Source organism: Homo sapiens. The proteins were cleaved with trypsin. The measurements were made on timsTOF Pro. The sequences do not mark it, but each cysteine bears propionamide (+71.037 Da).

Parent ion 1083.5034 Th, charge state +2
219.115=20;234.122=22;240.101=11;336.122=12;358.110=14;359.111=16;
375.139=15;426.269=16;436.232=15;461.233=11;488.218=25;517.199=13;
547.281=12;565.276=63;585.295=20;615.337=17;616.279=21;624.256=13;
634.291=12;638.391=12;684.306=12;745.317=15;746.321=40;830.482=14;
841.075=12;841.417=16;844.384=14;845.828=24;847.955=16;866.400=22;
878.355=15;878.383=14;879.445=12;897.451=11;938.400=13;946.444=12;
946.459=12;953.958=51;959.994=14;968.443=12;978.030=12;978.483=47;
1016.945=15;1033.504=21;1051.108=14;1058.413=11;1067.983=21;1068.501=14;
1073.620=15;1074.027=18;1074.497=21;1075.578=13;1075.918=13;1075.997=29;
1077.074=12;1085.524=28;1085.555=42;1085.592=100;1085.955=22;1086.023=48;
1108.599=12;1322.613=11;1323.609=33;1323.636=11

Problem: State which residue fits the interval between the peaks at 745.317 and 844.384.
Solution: The residue matching the gap of 99.067 is valine (V), residue mass 99.068.

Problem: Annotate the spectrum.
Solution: y4 565.276; y15++ 953.958; y7 978.483; b4 488.218; b5 616.279; parent-H2O++ 1074.497; b3 375.139; b6 745.317; y3 436.232; b3-NH3 358.110; b7 844.384; y10 1322.613

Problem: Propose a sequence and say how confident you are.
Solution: {"MQDLQEVTQDLHYENFR": 0.98}

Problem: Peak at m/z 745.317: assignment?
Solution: That peak, m/z 745.317, is b6: the first 6 residues (MQDLQE), charge 1+.

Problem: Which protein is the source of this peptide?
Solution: Septin-2 (SEPTIN2, Q15019), residues 284 to 300.

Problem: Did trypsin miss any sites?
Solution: Missed sites: 0.

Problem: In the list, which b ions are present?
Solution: b3, b4, b5, b6 and b7.